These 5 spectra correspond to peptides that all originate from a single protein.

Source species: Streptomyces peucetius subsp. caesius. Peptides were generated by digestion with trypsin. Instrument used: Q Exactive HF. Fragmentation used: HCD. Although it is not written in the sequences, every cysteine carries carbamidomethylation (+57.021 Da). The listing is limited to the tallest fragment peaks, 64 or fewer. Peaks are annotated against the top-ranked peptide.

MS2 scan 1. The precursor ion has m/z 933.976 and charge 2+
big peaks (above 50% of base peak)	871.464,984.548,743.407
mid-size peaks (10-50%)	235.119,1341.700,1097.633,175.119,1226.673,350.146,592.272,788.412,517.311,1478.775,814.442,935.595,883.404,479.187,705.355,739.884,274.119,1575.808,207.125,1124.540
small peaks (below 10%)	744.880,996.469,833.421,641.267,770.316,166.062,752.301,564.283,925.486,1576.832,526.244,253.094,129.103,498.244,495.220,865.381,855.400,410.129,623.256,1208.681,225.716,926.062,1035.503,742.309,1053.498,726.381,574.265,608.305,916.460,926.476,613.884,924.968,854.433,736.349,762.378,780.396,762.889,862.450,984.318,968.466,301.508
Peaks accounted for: 175.119 is y1, 207.125 is int(PH-CO), 235.119 is int(PH), 253.094 is int(HD), 274.119 is b3-H2O, 350.146 is int(PHD), 479.187 is int(PHDE), 495.220 is int(HDEL), 498.244 is a5, 517.311 is y5, 526.244 is b5, 592.272 is int(PHDEL), 623.256 is b6-H2O, 641.267 is b6, 705.355 is int(PHDELI), 726.381 is y7-NH3, 739.884 is y14++, 743.407 is y7, 752.301 is b7-H2O, 770.316 is b7, 788.412 is y15++, 814.442 is y8, 854.433 is y9-NH3, 855.400 is a8, 865.381 is b8-H2O, 871.464 is y9, 883.404 is b8, 924.968 is parent-H2O++, 984.548 is y10, 996.469 is b9, 1035.503 is b10-H2O, 1053.498 is b10, 1097.633 is y11, 1124.540 is b11, 1208.681 is y12-H2O, 1226.673 is y12, 1341.700 is y13, 1478.775 is y14, 1575.808 is y15
Proposed peptide: GSFPHDELIGAPEGSVVR (prob. 0.99)

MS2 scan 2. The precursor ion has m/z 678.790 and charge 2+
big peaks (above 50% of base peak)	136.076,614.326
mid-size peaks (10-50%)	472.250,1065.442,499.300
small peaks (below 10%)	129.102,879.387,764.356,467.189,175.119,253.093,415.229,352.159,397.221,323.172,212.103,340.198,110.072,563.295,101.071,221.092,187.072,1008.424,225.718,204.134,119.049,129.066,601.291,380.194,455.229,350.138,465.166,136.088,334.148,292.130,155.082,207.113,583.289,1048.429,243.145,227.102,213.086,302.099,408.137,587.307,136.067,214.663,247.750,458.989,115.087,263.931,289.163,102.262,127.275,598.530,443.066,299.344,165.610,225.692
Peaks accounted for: 101.071 is a2, 129.066 is b2, 136.076 is Y immonium, 155.082 is int(GP), 187.072 is int(GE), 204.134 is y2, 212.103 is int(PN), 221.092 is int(YG), 243.145 is int(NK), 292.130 is b3, 302.099 is int(GED), 340.198 is int(PNK), 397.221 is y4-H2O, 408.137 is int(EDY), 415.229 is y4, 455.229 is y5-NH3, 472.250 is y5, 583.289 is y6-H2O, 601.291 is y6, 764.356 is y7, 879.387 is y8, 1008.424 is y9, 1048.429 is y10-NH3, 1065.442 is y10
Proposed peptide: GAYGEDYEGPNKG (prob. 0.99)

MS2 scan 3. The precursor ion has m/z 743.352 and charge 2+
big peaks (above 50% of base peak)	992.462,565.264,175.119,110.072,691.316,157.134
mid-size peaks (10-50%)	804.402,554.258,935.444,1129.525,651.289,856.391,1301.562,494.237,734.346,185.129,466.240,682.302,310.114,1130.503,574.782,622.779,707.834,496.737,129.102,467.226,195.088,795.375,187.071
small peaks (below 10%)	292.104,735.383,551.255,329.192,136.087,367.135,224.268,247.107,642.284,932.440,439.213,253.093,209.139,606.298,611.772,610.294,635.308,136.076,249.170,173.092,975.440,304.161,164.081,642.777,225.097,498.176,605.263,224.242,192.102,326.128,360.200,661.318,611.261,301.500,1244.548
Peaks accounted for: 110.072 is H immonium, 136.076 is Y immonium, 157.134 is a2, 175.119 is y1, 185.129 is b2, 195.088 is int(HG), 225.097 is int(HS), 253.093 is int(DH), 304.161 is y2, 310.114 is int(GDH), 326.128 is int(HGM), 367.135 is int(GDHG), 439.213 is int(HGML), 466.240 is a5, 467.226 is y3, 494.237 is b5, 496.737 is y8++, 551.255 is b6, 554.258 is y4, 565.264 is y9++, 622.779 is y10++, 642.284 is y11-H2O++, 642.777 is y11-NH3++, 651.289 is y11++, 682.302 is b7, 691.316 is y5, 707.834 is y12++, 734.346 is parent-H2O++, 795.375 is b8, 804.402 is y6, 932.440 is b9, 935.444 is y7, 975.440 is y8-NH3, 992.462 is y8, 1129.525 is y9, 1244.548 is y10, 1301.562 is y11
Proposed peptide: AIGDHGMLHSYER (prob. 0.99)

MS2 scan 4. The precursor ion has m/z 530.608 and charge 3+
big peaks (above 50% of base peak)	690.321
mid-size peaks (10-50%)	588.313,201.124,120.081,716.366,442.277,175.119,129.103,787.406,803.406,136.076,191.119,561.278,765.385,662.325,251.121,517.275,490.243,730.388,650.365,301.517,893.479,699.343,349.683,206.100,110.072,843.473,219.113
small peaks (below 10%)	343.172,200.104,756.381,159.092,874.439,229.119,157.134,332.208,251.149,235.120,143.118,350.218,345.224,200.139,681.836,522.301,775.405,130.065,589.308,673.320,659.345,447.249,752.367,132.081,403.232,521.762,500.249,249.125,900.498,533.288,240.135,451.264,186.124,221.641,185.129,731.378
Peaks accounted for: 120.081 is F immonium, 157.134 is int(IA-CO), 175.119 is y1, 185.129 is int(IA), 191.119 is int(FA-CO), 200.104 is int(AQ), 201.124 is int(VE-CO), 219.113 is int(FA), 229.119 is int(VE), 343.172 is b3, 349.683 is y6-H2O++, 403.232 is y3, 490.243 is b4, 500.249 is y4-NH3, 517.275 is y4, 533.288 is a5, 561.278 is b5, 588.313 is y5, 662.325 is a6, 673.320 is y12-NH3++, 681.836 is y12++, 690.321 is b6, 699.343 is y6-NH3, 716.366 is y6, 787.406 is y7, 803.406 is b7, 874.439 is b8, 900.498 is y8
Proposed peptide: RADFAEIAQANVER (prob. 0.99)

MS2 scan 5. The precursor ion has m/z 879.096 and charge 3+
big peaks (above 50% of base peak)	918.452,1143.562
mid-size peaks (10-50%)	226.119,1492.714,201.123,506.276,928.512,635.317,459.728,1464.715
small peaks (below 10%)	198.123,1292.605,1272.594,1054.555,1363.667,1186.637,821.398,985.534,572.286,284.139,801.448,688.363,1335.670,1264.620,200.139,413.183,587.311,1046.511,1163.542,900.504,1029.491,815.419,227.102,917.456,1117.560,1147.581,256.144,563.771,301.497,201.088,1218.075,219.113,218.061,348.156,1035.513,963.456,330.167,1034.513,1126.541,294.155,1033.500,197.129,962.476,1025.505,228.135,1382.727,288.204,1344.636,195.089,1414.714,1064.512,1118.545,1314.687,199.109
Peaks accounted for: 198.123 is int(PQ-CO), 199.109 is int(EP-CO), 201.088 is int(AE), 201.123 is b2, 218.061 is int(GC), 219.113 is int(FA), 226.119 is int(PQ), 227.102 is int(EP), 256.144 is int(PW-CO), 284.139 is int(PW), 288.204 is y2, 330.167 is b3, 348.156 is int(FAE), 413.183 is int(PWE), 459.728 is y7++, 506.276 is y4, 563.771 is y9-NH3++, 572.286 is y9++, 635.317 is y5, 815.419 is b7, 821.398 is y6, 918.452 is y7, 928.512 is b8, 985.534 is b9, 1029.491 is y8-NH3, 1046.511 is y8, 1126.541 is y9-NH3, 1143.562 is y9, 1218.075 is y20++, 1272.594 is y10, 1335.670 is a12, 1363.667 is b12, 1464.715 is a13, 1492.714 is b13
Proposed peptide: TVESIREIGCFAEPQPWESMIR (prob. 0.99)

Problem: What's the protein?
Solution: tRNA (adenine(58)-N(1))-methyltransferase TrmI (OGH68_06905, A0ABY6I380).

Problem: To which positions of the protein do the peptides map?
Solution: GSFPHDELIGAPEGSVVR (45-62), AIGDHGMLHSYER (127-139), RADFAEIAQANVER (140-153), TVESIREIGCFAEPQPWESMIR (218-239), GAYGEDYEGPNKG (283-295).

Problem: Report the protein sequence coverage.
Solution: That is 80 of 295 residues, so 27%.